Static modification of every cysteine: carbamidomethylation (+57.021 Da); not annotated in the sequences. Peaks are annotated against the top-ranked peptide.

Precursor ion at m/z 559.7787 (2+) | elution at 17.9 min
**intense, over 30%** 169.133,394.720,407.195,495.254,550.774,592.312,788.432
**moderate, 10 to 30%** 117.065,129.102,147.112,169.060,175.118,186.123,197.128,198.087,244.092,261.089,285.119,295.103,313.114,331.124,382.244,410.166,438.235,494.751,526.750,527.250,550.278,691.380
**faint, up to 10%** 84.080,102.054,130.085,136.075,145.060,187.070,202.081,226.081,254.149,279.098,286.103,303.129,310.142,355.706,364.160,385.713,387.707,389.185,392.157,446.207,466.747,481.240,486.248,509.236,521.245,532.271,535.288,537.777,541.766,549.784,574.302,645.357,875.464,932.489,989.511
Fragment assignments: 147.112 -> y1 +K, 310.142 -> y2 +M[+31.9898], 407.195 -> y3 +P, 535.288 -> y4 +K, 592.312 -> y5 +G, 691.380 -> y6 +V, 788.432 -> y7 +P, 394.720 -> y7 2+, 875.464 -> y8 +S, 438.235 -> y8 2+, 932.489 -> y9 +G, 466.747 -> y9 2+, 989.511 -> y10 +G, 495.254 -> y10 2+, 187.070 -> b2 +EG, 244.092 -> b3 +G, 331.124 -> b4 +S, 527.250 -> b6 +PV, 129.102 -> y1-H2O, 130.085 -> y1-NH3, 389.185 -> y3-H2O, 486.248 -> y10-H2O 2+, 169.060 -> b2-H2O, 226.081 -> b3-H2O, 313.114 -> b4-H2O, 410.166 -> b5-H2O, 509.236 -> b6-H2O, 102.054 -> a1, 303.129 -> a4, 550.774 -> prec-H2O 2+, 117.065 -> int. GS-CO, 145.060 -> int. GS, 169.133 -> int. PV-CO, 186.123 -> int. GK, 197.128 -> int. PV, 202.081 -> int. GGS, 254.149 -> int. PVG, 261.089 -> int. PM[+31.9898], 382.244 -> int. PVGK, 446.207 -> int. GKPM[+31.9898], 84.080 -> immonium K-NH3
Shortlist: {"EGGSPVGKPM[+31.9898]K": "90%"}
PTMs: dioxidation on M10; Bonds covered: 10 of 10; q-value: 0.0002

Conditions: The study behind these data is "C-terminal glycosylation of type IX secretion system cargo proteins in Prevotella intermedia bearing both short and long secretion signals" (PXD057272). The sample was taken from Prevotella intermedia ATCC 25611 = DSM 20706. The sample: strain: ATCC 25611; medium: brain-heart infusion and tryptic soy broth with hemin, vitamin K and cysteine; time: 24 h growth. Digestion: trypsin. Which instrument? Orbitrap Fusion Lumos.